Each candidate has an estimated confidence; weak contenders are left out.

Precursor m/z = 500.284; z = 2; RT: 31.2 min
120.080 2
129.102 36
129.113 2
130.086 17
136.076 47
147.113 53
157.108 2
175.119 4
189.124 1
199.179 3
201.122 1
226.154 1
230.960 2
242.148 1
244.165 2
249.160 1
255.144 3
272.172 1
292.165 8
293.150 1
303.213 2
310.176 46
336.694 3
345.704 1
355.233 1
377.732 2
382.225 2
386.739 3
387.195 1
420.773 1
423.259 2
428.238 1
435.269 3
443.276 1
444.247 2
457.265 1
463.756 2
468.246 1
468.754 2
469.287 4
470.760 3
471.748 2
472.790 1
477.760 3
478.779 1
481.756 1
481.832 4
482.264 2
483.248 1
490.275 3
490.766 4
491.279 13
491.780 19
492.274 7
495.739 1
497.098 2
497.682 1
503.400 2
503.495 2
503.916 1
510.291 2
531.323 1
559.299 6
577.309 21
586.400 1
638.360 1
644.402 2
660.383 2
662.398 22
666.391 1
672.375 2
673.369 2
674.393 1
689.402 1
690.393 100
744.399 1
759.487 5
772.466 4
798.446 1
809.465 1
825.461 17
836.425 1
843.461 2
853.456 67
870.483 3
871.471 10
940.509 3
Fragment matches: y1 at 147.113 | y2 at 310.176 | y3 at 423.259 | y4 at 510.291 | y6 at 744.399 | y7 at 843.461 | b4 at 490.275 | b5 at 577.309 | b6 at 690.393 | b6 2+ at 345.704 | b7 at 853.456 | y1-H2O at 129.102 | y1-NH3 at 130.086 | y2-H2O at 292.165 | y2-NH3 at 293.150 | b5-H2O at 559.299 | b6-NH3 at 673.369 | b6-H2O 2+ at 336.694 | b7-NH3 at 836.425 | a1 at 129.113 | a6 at 662.398 | a7 at 825.461 | precursor-H2O 2+ at 491.279 | SL internal at 201.122 | immonium F at 120.080 | immonium Y at 136.076
Proposed peptide: RVSFSLYK, 99%
Elemental formula: C47H74N12O12
Theoretical neutral mass: 998.5549 Da
Explained intensity: 76%
Bonds covered: 6 of 7
Observed mass: 998.553 Da
Order not fixed by the main ion series: S3-F4

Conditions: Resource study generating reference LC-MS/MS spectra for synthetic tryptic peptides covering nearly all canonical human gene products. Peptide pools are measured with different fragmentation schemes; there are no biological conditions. Dissociation method: HCD. Sample: chemically synthesised peptides.